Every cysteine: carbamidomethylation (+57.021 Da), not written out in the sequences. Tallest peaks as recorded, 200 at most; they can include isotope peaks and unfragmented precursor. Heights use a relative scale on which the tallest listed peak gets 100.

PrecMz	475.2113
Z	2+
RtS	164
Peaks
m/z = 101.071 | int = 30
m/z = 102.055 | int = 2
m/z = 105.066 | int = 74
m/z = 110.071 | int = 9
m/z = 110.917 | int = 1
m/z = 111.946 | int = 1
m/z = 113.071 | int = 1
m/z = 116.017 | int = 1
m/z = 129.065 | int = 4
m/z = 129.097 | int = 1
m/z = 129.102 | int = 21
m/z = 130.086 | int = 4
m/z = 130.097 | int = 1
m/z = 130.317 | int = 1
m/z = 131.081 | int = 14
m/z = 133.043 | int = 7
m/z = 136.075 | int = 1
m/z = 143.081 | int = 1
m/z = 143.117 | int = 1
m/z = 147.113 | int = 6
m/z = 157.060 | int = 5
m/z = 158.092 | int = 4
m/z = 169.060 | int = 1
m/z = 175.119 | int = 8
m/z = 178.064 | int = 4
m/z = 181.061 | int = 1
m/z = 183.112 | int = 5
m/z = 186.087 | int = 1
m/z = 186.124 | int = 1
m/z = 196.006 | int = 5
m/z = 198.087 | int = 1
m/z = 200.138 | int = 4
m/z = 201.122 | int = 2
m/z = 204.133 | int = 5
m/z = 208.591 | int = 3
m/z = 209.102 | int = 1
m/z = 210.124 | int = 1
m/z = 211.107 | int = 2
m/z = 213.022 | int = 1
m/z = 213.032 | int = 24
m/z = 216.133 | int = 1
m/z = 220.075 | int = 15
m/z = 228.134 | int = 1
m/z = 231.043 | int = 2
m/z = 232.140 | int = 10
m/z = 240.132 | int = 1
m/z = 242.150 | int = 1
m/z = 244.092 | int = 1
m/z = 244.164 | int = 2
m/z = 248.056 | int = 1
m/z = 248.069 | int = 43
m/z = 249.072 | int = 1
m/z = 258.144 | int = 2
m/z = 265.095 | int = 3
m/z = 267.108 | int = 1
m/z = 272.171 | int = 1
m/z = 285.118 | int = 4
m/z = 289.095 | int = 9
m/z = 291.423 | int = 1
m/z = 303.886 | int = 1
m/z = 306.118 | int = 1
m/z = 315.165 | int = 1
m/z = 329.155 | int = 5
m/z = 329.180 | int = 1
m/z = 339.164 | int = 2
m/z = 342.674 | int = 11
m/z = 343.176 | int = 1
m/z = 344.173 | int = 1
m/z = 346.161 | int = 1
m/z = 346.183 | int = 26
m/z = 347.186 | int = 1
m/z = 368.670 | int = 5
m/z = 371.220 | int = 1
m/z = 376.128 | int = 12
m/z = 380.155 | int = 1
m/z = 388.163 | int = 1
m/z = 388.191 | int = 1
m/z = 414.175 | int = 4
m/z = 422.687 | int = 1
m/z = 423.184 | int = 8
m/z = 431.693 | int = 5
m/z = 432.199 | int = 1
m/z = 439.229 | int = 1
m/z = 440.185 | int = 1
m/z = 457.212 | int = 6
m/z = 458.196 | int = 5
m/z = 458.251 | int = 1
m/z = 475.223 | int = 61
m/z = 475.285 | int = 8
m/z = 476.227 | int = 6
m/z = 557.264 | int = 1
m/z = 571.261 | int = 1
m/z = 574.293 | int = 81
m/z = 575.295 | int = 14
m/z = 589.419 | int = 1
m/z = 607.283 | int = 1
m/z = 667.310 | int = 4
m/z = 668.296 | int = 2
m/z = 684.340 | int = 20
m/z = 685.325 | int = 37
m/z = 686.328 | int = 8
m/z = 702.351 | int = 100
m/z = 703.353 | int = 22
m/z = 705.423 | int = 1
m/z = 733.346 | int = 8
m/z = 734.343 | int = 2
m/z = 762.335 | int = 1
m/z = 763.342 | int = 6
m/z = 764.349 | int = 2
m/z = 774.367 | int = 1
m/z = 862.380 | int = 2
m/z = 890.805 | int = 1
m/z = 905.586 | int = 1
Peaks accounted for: [(101.07, "Imm-Q"), (102.06, "Imm-E"), (133.04, "Imm-C(cam)"), (158.09, "y1-NH3"), (175.12, "y1"), (200.14, "int QV-CO"), (220.08, "a2"), (228.13, "int QV"), (232.14, "y2"), (244.09, "int EN"), (248.07, "b2"), (249.07, "b2 M+1"), (289.10, "int CQ"), (329.16, "y3-NH3"), (342.67, "y6-H2O²⁺"), (343.18, "y6-H2O²⁺ M+1"), (346.18, "y3"), (347.19, "y3 M+1"), (376.13, "b3"), (388.16, "int CQV"), (422.69, "y7-H2O²⁺"), (423.18, "y7-NH3²⁺"), (431.69, "y7²⁺"), (432.20, "y7²⁺ M+1"), (457.21, "y4-H2O"), (458.20, "y4-NH3"), (557.26, "y5-NH3"), (574.29, "y5"), (575.30, "y5 M+1"), (684.34, "y6-H2O"), (685.33, "y6-NH3"), (686.33, "y6-NH3 M+1"), (702.35, "y6"), (703.35, "y6 M+1"), (862.38, "y7")]
Best hit: SCQVENGR
Estimated probability: 99%
Alternatives: none in contention
Theoretical neutral mass: 948.4083 Da | Error: -0.3 ppm | Measured neutral mass: 948.408 Da

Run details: Source species: Homo sapiens. Experimental condition: material: right atrium biopsy; clinical group: mitral valve regurgitation; fraction: 3. Proteolytic enzyme: trypsin. Fragmentation: HCD; instrument: Q Exactive.